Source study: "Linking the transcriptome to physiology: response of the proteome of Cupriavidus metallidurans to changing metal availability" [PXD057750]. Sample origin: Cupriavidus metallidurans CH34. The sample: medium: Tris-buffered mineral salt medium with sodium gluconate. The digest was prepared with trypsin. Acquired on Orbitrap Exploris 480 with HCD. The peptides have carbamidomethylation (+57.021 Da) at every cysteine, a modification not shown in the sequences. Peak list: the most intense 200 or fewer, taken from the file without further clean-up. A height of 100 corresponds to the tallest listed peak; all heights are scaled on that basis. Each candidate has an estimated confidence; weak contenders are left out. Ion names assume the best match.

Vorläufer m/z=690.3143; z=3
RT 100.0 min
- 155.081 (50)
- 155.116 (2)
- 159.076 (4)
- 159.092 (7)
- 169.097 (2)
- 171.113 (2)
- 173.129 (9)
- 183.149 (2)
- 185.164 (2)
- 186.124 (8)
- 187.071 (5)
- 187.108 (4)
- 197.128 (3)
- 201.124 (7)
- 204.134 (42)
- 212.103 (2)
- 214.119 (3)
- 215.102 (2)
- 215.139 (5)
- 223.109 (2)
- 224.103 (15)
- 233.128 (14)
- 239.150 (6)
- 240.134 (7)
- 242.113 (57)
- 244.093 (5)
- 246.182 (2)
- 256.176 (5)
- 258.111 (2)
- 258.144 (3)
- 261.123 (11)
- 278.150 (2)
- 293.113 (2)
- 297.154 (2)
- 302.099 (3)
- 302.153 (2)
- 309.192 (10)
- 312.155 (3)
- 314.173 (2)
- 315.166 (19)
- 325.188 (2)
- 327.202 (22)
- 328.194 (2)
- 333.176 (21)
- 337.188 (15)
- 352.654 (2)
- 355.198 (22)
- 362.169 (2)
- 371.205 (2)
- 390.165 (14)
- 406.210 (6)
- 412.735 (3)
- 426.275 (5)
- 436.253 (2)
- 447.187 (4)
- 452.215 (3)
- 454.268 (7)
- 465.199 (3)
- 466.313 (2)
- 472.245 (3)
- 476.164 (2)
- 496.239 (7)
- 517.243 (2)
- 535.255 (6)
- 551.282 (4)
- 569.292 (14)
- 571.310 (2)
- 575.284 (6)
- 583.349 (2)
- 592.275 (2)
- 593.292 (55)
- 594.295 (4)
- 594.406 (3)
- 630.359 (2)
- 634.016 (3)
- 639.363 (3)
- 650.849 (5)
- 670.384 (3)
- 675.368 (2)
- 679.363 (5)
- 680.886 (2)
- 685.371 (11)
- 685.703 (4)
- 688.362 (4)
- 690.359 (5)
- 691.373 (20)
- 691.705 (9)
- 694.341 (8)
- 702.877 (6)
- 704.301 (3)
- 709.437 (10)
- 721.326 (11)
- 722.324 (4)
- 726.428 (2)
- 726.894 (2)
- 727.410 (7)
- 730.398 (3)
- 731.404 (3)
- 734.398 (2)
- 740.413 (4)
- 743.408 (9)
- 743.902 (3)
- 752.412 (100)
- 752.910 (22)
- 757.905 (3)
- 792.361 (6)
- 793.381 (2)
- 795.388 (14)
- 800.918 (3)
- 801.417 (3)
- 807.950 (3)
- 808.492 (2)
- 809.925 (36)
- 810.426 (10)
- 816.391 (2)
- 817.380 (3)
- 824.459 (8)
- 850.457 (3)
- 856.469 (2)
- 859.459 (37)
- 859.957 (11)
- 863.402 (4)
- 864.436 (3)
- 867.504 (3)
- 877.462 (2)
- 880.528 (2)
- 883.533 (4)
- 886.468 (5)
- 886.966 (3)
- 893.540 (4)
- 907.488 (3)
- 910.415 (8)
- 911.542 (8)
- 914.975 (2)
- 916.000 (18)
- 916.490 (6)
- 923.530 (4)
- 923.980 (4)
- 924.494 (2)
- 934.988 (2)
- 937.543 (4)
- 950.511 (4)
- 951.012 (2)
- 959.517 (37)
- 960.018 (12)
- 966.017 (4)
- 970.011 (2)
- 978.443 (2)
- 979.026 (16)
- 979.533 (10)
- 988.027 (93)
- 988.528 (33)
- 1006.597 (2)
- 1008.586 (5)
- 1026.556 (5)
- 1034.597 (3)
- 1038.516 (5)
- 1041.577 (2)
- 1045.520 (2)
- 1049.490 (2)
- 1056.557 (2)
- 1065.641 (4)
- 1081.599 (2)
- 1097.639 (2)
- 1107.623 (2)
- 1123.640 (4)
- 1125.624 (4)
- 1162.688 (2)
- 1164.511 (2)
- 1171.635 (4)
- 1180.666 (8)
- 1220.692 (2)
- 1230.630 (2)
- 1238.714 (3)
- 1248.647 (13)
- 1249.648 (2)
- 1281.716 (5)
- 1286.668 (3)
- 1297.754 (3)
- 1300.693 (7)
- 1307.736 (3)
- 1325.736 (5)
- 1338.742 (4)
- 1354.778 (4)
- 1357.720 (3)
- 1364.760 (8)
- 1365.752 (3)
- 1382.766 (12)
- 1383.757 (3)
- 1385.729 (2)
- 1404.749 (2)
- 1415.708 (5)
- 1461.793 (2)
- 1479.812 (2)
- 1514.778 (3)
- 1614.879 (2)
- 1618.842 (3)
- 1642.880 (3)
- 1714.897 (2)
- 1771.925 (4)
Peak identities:
y2: 246.182
y3: 406.210
y4: 535.255
y6: 792.361
y7: 863.402
y8: 978.443
y10: 1164.511
b6: 721.326
y4-H2O: 517.243
y5-NH3^2: 352.654
b3-H2O: 312.155
b6-NH3: 704.301
b7-H2O: 816.391
b7-NH3: 817.380
a2: 215.139
imm(W): 159.092
b6 M+1: 722.324
Potential peptides:
#1 ELSYNNIADADAAWECVK	fairly high
PTMs: only the fixed ones | Elemental formula: C89H133N23O32S | Mass error: +0.1 ppm | Share of listed intensity explained: 5% | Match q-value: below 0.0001 | Source protein: Bifunctional purine biosynthesis protein PurH (purH, Q1LRB3) | Position in protein: 253-270 | Organism: Cupriavidus metallidurans | Neutral mass: 2067.921 Da | Residues the ladder does not order: E1-N6, I7-A8, D9-A10, A13-W14, V17-K18